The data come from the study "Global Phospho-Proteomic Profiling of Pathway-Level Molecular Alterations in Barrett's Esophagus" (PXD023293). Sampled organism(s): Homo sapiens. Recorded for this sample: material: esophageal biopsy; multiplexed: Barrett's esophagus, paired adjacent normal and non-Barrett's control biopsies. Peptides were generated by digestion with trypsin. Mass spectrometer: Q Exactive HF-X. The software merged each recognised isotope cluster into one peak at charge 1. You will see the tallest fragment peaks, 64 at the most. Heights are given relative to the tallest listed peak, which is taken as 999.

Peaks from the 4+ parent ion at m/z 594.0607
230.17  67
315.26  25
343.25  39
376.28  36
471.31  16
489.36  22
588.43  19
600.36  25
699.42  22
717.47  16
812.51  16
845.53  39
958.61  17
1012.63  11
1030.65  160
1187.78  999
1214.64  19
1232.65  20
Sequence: [TMT6plex]-MRPSTDTITVMVENSHGLR [toss-up]
Measured neutral mass: 2372.214 Da
Fragment ions:
230.17 → whole tag
1214.64 → b9-H2O
1232.65 → b9